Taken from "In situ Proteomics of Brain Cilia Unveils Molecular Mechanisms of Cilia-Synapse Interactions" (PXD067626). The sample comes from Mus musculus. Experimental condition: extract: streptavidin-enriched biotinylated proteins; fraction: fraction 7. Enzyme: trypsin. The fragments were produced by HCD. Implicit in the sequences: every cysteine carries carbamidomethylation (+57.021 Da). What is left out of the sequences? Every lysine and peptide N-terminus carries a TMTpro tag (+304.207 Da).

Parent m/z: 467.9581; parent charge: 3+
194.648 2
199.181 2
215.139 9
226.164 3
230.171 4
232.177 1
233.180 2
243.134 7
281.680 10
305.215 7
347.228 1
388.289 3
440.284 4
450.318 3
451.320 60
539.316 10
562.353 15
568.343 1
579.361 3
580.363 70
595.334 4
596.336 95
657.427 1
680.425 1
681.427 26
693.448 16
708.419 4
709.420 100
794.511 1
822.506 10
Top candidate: YAGLLEK (confidence 0.98)
Molecular formula: C53[13C]14H110N10[15N]4O17; Matched intensity: 94%; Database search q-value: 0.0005; Protein: Platelet-activating factor acetylhydrolase IB subunit beta (Pafah1b1, P63005); Protein positions: 47-53; Species: Mus musculus; Residues whose order the peaks leave open: Y1-A2
Fragment matches:
  709.420 b4
  596.336 b3
  580.363 y2
  451.320 y1
  681.427 a4
  693.448 y3
  562.353 y2-H2O
  539.316 b2
  281.680 y2-H2O 2+
  822.506 b5
  215.139 int LE-CO
  305.215 tag ion
  243.134 int LE
  440.284 a1
  226.164 y1 2+
  347.228 y3 2+
  794.511 a5
  568.343 a3